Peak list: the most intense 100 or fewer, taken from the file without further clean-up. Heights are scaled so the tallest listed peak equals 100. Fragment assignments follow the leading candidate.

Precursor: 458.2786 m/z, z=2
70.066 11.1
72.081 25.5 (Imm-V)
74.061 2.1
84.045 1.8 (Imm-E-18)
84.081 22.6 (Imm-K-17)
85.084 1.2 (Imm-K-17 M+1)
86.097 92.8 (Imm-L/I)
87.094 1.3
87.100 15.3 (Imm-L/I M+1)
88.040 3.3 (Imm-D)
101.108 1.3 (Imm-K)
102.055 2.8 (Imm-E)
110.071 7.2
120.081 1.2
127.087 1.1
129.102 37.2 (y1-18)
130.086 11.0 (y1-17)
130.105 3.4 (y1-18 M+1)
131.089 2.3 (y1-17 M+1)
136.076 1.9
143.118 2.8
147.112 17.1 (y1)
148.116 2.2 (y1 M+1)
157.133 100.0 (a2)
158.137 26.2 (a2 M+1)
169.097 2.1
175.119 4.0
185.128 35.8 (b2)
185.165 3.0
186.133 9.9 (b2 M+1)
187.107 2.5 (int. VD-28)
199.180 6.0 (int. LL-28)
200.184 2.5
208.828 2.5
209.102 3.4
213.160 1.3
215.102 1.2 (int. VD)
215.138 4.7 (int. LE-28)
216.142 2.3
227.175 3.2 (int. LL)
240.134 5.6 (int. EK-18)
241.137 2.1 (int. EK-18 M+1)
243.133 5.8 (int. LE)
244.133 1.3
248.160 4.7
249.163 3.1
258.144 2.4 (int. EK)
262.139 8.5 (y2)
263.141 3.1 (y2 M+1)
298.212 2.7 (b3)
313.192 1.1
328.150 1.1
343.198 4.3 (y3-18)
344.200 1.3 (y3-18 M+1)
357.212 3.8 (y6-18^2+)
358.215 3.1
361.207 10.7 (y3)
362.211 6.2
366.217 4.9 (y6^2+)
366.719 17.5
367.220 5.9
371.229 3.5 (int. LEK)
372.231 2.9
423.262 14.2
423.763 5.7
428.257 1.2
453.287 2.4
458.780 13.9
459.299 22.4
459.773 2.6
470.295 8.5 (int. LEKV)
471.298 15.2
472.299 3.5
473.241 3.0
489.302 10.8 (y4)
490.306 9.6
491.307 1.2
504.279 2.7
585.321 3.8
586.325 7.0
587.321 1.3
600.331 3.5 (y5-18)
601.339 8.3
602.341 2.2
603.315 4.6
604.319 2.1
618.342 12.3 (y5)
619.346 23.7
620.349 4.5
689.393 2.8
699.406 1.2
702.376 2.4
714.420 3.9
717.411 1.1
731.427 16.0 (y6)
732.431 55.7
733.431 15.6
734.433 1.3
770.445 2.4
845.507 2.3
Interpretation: ALLEKVDK [0.99]
Share of listed intensity explained: 61% | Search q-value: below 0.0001 | Protein match: Large ribosomal subunit protein bL12 (rplL, A0A9R0NR79) | Residues: 100-107 | Species: Amycolatopsis mediterranei | Stretches of unproven order: A1-L2

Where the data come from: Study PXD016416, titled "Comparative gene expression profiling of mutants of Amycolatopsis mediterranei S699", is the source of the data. organism=Amycolatopsis mediterranei S699. Recorded for this sample: material: cells. Proteins were cut into peptides with trypsin. Acquisition instrument: Q Exactive.